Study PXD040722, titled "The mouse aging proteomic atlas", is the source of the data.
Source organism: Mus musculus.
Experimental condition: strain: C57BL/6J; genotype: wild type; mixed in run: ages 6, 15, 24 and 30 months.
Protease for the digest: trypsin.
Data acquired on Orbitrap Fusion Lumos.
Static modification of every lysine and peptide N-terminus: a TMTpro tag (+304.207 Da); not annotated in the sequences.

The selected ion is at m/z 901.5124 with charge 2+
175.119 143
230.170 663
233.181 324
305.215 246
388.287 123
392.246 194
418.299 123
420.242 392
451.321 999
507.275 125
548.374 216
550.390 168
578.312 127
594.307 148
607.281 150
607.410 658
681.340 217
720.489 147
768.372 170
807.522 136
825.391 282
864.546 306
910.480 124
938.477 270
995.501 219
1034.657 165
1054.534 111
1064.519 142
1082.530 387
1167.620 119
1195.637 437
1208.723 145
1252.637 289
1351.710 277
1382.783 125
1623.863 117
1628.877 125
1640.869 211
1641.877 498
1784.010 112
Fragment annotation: {"y(1)": 451.32, "y(2)": 550.39, "y(3)": 607.41, "y(4)": 720.49, "y(5)": 807.52, "y(6)": 864.55, "y(8)": 1034.66, "y(10)": 1208.72, "y(12)": 1382.78, "b(1)": 420.24, "b(2)": 507.28, "b(3)": 594.31, "b(4)": 681.34, "b(5)": 768.37, "b(6)": 825.39, "b(7)": 938.48, "b(8)": 995.50, "b(9)": 1082.53, "b(11)": 1252.64, "b(12)": 1351.71, "b(9)-H2O": 1064.52, "a(1)": 392.25, "a(7)": 910.48, "a(9)": 1054.53, "whole tag": 305.22}
Candidates, best first:
1. DSSSSGLGSIGVK | 0.99
Modifications: only the fixed ones; Formula: C64[13C]14H134N16[15N]4O27; Intensity explained: 65%; Cleavages seen: 12 of 12; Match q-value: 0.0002; Protein match: Splicing factor, arginine/serine-rich 19 (Scaf1, Q5U4C3); Location: 800-812; Observed mass: 1801.010 Da; Order not shown by the fragments: none